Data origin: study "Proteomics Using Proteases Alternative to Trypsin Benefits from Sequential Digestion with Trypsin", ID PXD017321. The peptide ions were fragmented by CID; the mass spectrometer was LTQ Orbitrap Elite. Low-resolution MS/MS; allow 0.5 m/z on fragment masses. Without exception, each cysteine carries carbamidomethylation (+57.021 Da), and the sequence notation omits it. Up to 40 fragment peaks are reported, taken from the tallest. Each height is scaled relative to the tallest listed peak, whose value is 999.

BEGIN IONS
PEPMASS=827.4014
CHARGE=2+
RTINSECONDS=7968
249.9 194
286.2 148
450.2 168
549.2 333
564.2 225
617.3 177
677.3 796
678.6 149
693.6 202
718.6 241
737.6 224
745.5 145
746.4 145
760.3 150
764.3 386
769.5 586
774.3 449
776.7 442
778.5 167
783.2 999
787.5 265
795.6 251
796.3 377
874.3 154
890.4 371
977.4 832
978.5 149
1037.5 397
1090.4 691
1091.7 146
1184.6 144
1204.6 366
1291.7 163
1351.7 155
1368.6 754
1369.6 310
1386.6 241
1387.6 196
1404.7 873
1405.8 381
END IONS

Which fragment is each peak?
y2 +CA 249.9, y4 +SL 450.2, y5 +N 564.2, y6 +L 677.3, y8 +NV 890.4, y9 +F 1037.5, y10 +F 1184.6, y12 +PS 1368.6, b3 +DGI 286.2, b6 +PSF 617.3, b7 +F 764.3, b9 +NV 977.4, b10 +L 1090.4, b11 +N 1204.6, b12 +S 1291.7, b13 +L 1404.7, y12-NH3 1351.7, b13-H2O 1386.6, b9 isotope 978.5, y12 isotope 1369.6, b13-H2O isotope 1387.6, b13 isotope 1405.8

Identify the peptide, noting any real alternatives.
DGIPSFFNVLNSLCA (confidence 99%)

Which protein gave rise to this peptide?
Putative alpha,alpha-trehalose-phosphate synthase [UDP-forming] 100 kDa subunit (SPAC22F8.05, Q9UUI7), residues 877 to 891.

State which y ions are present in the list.
y2, y4, y5, y6, y8, y9, y10 and y12.